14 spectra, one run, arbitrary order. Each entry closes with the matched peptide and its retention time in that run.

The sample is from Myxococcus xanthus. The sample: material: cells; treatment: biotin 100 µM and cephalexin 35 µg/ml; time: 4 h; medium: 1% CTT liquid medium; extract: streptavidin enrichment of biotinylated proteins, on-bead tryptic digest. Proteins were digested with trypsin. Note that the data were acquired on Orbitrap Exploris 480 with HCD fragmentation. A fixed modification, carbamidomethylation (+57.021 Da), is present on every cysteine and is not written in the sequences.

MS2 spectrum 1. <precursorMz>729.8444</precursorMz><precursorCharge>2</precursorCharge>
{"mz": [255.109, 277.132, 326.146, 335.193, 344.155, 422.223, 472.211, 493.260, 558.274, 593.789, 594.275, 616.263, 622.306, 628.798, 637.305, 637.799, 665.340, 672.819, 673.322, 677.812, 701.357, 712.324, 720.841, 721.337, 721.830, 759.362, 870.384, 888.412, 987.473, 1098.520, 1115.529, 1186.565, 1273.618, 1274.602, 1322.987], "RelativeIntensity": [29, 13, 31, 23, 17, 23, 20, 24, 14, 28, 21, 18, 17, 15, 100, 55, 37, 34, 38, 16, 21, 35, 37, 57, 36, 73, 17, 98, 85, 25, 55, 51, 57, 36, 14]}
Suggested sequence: NASAQVEHEASTSK, 0.99
Interpreted peaks:
335.193,y3 +TSK
422.223,y4 +S
493.260,y5 +A
622.306,y6 +E
759.362,y7 +H
888.412,y8 +E
987.473,y9 +V
1115.529,y10 +Q
558.274,y10++
1186.565,y11 +A
593.789,y11++
1273.618,y12 +S
637.305,y12++
672.819,y13++ +A
344.155,b4
472.211,b5 +Q
870.384,y8-H2O
1098.520,y10-NH3
628.798,y12-NH3++
255.109,b3-H2O
326.146,b4-H2O
720.841,prec-H2O++
721.337,prec-NH3++
673.322,y13++ isotope
Retention time: 8.3 min

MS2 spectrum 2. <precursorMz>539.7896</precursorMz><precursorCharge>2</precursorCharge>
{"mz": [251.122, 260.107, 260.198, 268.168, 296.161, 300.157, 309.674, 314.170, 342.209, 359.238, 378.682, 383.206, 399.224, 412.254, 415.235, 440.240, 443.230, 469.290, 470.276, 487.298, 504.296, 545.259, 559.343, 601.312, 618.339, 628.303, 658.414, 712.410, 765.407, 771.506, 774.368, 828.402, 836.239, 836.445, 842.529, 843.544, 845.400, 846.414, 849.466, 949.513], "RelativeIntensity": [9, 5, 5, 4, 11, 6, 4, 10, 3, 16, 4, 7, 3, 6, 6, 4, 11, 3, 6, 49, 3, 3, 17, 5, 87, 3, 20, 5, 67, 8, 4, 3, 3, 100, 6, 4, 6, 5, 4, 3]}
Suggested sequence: ELAFMQLAR, 0.99
Interpreted peaks:
359.238,y3 +LAR
487.298,y4 +Q
618.339,y5 +M
309.674,y5++
765.407,y6 +F
383.206,y6++
836.445,y7 +A
949.513,y8 +L
314.170,b3 +ELA
342.209,y3-NH3
469.290,y4-H2O
470.276,y4-NH3
601.312,y5-NH3
296.161,b3-H2O
443.230,b4-H2O
260.107,int. MQ
Likely co-fragmented peptide: SKEEATQALVAEVLK [z=3] - y2 260.198, b5 545.259, y5 559.343, y6 658.414, y8 842.529, b8 845.400
Retention time: 28.5 min

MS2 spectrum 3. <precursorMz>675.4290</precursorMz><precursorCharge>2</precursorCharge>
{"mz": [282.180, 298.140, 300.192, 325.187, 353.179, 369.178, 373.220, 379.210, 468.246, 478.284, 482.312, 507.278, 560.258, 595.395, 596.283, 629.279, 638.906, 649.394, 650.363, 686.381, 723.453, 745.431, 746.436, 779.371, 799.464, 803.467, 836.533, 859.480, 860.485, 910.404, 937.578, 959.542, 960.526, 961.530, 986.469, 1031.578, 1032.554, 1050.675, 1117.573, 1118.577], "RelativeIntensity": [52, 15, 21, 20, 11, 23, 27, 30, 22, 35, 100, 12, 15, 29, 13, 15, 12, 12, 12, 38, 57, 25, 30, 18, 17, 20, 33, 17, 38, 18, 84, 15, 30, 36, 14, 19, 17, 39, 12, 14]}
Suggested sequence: LSVITIQLPPLR, 0.99
Interpreted peaks:
482.312,y4
595.395,y5 +L
723.453,y6 +Q
836.533,y7 +I
937.578,y8 +T
1050.675,y9 +I
300.192,b3 +LSV
282.180,b3-H2O
Retention time: 35.1 min

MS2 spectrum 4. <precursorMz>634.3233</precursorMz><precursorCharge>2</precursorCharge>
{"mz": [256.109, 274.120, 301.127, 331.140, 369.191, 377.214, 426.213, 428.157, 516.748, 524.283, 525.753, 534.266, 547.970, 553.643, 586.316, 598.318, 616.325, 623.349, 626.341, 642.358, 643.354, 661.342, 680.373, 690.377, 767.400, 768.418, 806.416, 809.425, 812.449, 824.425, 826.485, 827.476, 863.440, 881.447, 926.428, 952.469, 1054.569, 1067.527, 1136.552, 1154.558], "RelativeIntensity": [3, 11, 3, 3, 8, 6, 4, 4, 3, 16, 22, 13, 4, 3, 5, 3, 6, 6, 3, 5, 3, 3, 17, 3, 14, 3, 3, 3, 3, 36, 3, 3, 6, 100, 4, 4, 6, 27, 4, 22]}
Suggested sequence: ISWGGSGVFTTR, 0.99
Interpreted peaks:
377.214,y3 +TTR
524.283,y4 +F
623.349,y5 +V
680.373,y6 +G
767.400,y7 +S
824.425,y8 +G
881.447,y9 +G
1067.527,y10 +W
534.266,y10++
1154.558,y11 +S
806.416,y8-H2O
863.440,y9-H2O
525.753,y10-NH3++
1136.552,y11-H2O
369.191,b3-H2O
426.213,b4-H2O
256.109,int. SW-H2O
274.120,int. SW
301.127,int. WGG
331.140,int. SWG
Retention time: 24.8 min

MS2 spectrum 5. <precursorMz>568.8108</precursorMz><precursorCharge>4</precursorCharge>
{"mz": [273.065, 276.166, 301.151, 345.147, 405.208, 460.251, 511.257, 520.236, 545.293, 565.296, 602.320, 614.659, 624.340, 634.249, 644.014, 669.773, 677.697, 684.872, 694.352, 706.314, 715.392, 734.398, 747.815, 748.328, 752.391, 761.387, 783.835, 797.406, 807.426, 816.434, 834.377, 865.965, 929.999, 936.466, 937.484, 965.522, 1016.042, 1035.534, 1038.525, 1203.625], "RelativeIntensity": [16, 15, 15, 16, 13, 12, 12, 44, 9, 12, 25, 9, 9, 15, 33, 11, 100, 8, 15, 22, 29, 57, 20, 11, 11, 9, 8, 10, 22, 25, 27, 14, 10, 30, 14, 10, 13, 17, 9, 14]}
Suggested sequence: AGITAQVKGDKPAVELETYGPK, 0.99
Interpreted peaks:
565.296,y5
807.426,y7 +LE
936.466,y8 +E
1035.534,y9 +V
1203.625,y11 +PA
602.320,y11++
752.391,y14++ +GDK
816.434,y15++ +K
865.965,y16++ +V
929.999,y17++ +Q
965.522,y18++ +A
644.014,y18+++
1016.042,y19++ +T
677.697,y19+++
715.392,y20+++ +I
734.398,y21+++ +G
624.340,b7-NH3
301.151,int. TAQ
Retention time: 21.2 min

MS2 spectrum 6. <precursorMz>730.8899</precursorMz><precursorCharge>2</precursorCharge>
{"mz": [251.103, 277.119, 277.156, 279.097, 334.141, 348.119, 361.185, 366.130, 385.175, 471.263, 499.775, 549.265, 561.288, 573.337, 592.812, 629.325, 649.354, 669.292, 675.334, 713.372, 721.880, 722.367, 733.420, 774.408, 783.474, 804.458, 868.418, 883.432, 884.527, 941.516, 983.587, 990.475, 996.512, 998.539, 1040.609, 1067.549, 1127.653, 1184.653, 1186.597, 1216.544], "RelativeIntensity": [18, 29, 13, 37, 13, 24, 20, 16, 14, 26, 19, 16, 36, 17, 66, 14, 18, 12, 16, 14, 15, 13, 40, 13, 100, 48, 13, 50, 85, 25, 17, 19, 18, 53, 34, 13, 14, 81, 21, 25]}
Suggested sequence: FEGSGVTPILVEGR, 0.99
Interpreted peaks:
361.185,y3 +EGR
573.337,y5 +LV
783.474,y7 +PI
884.527,y8 +T
983.587,y9 +V
1040.609,y10 +G
1127.653,y11 +S
1184.653,y12 +G
277.119,b2 +FE
334.141,b3 +G
721.880,prec-H2O++
Likely co-fragmented peptide: YLWGHASVALTSR [z=2] - b2 277.156, y7 733.420, y8 804.458, y9 941.516, y10 998.539
Retention time: 24.2 min

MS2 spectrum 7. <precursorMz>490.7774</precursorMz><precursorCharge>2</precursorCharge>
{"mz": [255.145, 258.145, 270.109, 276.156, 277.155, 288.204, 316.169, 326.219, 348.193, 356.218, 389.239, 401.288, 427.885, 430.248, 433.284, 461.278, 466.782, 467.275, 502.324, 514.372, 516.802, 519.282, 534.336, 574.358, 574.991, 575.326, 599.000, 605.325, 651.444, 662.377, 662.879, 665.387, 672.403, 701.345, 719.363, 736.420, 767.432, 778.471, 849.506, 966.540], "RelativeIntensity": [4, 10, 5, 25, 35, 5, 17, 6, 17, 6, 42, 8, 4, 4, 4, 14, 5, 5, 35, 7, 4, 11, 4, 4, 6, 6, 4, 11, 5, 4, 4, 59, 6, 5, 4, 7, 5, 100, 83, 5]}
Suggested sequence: MALYILEK, 0.99
Interpreted peaks:
276.156,y2 +EK
389.239,y3 +L
502.324,y4 +I
665.387,y5 +Y
778.471,y6 +L
849.506,y7 +A
316.169,b3 +MAL
258.145,y2-H2O
277.155,int. LY
348.193,int. ALY
356.218,int. ILE
461.278,int. ALYI
519.282,int. YILE
Retention time: 26.6 min

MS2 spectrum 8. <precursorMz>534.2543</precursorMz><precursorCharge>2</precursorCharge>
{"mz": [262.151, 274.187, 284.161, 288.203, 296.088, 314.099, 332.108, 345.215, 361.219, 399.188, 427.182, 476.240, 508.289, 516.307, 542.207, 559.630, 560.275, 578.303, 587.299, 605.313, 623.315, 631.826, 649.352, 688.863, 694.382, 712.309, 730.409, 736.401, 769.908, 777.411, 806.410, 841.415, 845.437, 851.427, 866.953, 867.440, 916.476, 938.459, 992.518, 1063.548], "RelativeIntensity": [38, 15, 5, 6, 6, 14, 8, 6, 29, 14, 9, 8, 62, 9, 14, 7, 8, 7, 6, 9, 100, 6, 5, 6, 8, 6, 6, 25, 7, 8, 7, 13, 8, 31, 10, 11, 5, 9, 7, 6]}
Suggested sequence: ESDLDFVSR, 0.99
Interpreted peaks:
262.151,y2 +SR
361.219,y3 +V
508.289,y4 +F
623.315,y5 +D
736.401,y6 +L
851.427,y7 +D
938.459,y8 +S
332.108,b3 +ESD
314.099,b3-H2O
427.182,b4-H2O
542.207,b5-H2O
Retention time: 18.3 min

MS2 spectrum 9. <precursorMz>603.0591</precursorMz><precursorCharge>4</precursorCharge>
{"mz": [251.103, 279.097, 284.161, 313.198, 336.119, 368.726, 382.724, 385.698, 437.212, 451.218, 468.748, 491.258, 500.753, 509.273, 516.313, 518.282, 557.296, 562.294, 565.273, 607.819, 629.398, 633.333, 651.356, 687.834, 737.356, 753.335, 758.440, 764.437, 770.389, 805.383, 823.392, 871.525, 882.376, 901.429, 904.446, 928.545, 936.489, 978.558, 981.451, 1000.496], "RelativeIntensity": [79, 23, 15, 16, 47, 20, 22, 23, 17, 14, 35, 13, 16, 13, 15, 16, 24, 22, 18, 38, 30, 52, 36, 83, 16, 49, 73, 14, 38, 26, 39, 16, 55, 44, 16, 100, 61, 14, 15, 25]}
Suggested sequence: VGRPGPSLGDVCTLVMHAASASAR, 0.99
Interpreted peaks:
491.258,y5
562.294,y6 +A
633.333,y7 +A
770.389,y8 +H
385.698,y8++
901.429,y9 +M
451.218,y9++
1000.496,y10 +V
500.753,y10++
557.296,y11++ +L
607.819,y12++ +T
687.834,y13++ +C
823.392,y16++ +GDV
313.198,b3 +VGR
651.356,b7
764.437,b8 +L
382.724,b8++
936.489,b10 +GD
468.748,b10++
518.282,b11++ +V
509.273,b11-H2O++
Likely co-fragmented peptide: GLETTLDVVEGMQFDR [z=3] - y3 437.212, y4 565.273, y6 753.335, y7 882.376, y8 981.451
Retention time: 32.8 min

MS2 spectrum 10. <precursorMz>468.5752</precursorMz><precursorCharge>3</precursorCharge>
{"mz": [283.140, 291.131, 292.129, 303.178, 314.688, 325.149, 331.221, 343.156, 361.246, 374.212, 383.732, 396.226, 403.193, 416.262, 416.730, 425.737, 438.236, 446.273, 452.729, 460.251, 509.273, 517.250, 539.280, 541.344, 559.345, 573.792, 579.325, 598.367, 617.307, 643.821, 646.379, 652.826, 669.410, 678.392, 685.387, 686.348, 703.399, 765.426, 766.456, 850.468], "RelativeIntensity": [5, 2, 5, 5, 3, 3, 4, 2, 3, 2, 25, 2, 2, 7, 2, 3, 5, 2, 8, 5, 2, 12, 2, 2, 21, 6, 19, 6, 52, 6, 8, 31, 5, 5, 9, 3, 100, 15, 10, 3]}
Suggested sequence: VASIESVEEERR, 0.99
Interpreted peaks:
331.221,y2 +RR
452.729,y7++
517.250,y8++ +E
573.792,y9++ +I
617.307,y10++ +S
652.826,y11++ +A
643.821,y11-H2O++
Likely co-fragmented peptide: SFGSPTITK [z=2] - b3 292.129, y3 361.246, y5 559.345, y6 646.379, y7 703.399, y8 850.468
Retention time: 13.7 min

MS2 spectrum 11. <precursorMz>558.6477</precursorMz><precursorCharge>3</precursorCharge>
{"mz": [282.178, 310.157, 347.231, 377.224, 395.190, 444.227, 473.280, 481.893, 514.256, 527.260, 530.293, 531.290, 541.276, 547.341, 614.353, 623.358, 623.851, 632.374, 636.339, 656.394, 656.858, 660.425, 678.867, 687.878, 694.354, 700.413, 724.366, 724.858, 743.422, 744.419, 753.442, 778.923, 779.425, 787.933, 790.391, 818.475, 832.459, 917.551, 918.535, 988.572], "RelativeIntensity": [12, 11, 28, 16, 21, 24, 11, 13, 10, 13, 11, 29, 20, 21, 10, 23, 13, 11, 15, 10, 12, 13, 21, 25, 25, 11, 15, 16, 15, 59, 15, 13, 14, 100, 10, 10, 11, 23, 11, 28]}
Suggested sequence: VSLEEKAEQLTVISK, 0.99
Interpreted peaks:
347.231,y3 +ISK
547.341,y5 +TV
660.425,y6 +L
988.572,y9 +AEQ
623.358,y11++ +EK
687.878,y12++ +E
744.419,y13++ +L
787.933,y14++ +S
614.353,y11-H2O++
678.867,y12-H2O++
778.923,y14-H2O++
779.425,y14-NH3++
282.178,b3-H2O
Retention time: 24.3 min

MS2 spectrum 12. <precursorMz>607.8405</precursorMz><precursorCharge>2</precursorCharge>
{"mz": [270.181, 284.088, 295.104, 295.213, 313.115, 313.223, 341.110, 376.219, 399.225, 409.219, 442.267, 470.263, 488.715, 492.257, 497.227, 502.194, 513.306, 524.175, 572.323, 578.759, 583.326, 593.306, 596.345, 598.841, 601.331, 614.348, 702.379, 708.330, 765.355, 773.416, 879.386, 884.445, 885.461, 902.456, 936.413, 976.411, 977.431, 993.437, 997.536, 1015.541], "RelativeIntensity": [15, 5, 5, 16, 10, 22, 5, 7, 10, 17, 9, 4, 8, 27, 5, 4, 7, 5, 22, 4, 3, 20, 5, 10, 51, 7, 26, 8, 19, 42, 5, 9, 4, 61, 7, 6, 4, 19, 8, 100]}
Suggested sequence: AKLEATPQGTAK, 0.99
Interpreted peaks:
376.219,y4
601.331,y6 +PQ
702.379,y7 +T
773.416,y8 +A
902.456,y9 +E
1015.541,y10 +L
572.323,y11++ +K
313.223,b3 +AKL
442.267,b4 +E
513.306,b5 +A
614.348,b6 +T
997.536,b10
583.326,y6-H2O
884.445,y9-H2O
295.213,b3-H2O
596.345,b6-H2O
598.841,prec-H2O++
Retention time: 8.3 min

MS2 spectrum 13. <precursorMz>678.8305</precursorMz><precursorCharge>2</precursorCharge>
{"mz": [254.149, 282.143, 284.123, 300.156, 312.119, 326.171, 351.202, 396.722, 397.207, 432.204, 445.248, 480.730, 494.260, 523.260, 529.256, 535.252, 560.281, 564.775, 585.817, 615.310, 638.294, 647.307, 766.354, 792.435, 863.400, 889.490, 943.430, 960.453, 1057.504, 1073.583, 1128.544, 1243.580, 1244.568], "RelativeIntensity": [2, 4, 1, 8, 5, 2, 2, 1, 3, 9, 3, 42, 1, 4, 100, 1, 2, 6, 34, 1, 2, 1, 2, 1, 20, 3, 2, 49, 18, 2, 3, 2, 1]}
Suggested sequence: LDAPPPQDNSFR, 0.99
Interpreted peaks:
523.260,y4
638.294,y5 +D
766.354,y6 +Q
863.400,y7 +P
432.204,y7++
960.453,y8 +P
480.730,y8++
1057.504,y9 +P
529.256,y9++
1128.544,y10 +A
564.775,y10++
1243.580,y11 +D
300.156,b3 +LDA
397.207,b4 +P
494.260,b5 +P
943.430,y8-NH3
282.143,b3-H2O
284.123,int. DAP
535.252,int. PPPQD
Retention time: 14.8 min

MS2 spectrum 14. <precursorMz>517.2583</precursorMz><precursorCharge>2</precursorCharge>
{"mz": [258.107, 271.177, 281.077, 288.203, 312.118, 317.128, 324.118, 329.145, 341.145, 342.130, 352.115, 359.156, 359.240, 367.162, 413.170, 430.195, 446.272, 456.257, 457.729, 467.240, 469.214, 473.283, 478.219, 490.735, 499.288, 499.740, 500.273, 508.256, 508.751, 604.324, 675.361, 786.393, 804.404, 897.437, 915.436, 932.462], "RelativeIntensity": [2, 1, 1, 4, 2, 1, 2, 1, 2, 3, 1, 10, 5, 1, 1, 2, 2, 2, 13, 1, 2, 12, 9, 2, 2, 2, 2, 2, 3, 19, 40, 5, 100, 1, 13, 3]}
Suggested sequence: TQEAMNAIR, 0.99
Interpreted peaks:
288.203,y2 +IR
359.240,y3 +A
473.283,y4 +N
604.324,y5 +M
675.361,y6 +A
804.404,y7 +E
932.462,y8 +Q
359.156,b3 +TQE
430.195,b4 +A
271.177,y2-NH3
456.257,y4-NH3
786.393,y7-H2O
915.436,y8-NH3
457.729,y8-H2O++
341.145,b3-H2O
342.130,b3-NH3
413.170,b4-NH3
508.256,prec-H2O++
508.751,prec-NH3++
258.107,int. QE
317.128,int. AMN
329.145,int. QEA
Retention time: 12.3 min